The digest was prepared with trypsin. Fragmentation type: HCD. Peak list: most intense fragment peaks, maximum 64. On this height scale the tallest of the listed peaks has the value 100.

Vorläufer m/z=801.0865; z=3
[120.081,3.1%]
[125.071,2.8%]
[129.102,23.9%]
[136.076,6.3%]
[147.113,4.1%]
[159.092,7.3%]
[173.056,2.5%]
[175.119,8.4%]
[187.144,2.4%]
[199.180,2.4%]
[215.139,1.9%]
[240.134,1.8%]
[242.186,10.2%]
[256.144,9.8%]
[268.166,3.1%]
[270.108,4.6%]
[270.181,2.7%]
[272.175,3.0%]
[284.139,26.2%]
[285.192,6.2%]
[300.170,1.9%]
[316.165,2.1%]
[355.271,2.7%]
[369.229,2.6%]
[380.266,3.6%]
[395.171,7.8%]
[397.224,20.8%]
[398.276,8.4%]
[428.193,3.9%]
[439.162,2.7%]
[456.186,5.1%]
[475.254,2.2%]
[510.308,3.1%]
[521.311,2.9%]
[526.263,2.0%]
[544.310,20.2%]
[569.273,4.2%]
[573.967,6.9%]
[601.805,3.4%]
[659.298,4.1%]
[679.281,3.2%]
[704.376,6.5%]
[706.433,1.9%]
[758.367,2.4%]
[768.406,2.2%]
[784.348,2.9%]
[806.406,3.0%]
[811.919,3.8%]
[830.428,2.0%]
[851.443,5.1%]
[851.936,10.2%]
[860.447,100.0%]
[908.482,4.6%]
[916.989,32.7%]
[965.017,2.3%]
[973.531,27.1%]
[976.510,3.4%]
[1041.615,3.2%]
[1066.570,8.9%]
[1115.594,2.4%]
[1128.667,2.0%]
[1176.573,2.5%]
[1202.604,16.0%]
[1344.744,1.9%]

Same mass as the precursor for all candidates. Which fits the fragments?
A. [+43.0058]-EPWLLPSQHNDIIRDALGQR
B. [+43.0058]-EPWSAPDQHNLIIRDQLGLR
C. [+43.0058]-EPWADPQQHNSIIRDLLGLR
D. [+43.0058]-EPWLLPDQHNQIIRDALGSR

A fits best. How many b and y ions does each candidate match? 14 for A, 6 for B, 6 for C and 11 for D.

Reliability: very strong
Fragment annotation:
175.119,y(1)
1041.615,y(9)
521.311,y(9)^2+
704.376,y(12)^2+
768.406,y(13)^2+
811.919,y(14)^2+
860.447,y(15)^2+
916.989,y(16)^2+
973.531,y(17)^2+
1066.570,y(18)^2+
173.056,b(1)
270.108,b(2)
456.186,b(3)
569.273,b(4)
851.443,y(15)-H2O^2+
851.936,y(15)-NH3^2+
908.482,y(16)-NH3^2+
965.017,y(17)-NH3^2+
428.193,a(3)
256.144,internal-PW-CO
272.175,internal-WL-CO
284.139,internal-PW
300.170,internal-WL
397.224,internal-PWL
510.308,internal-PWLL
679.281,internal-PSQHND
159.092,immonium W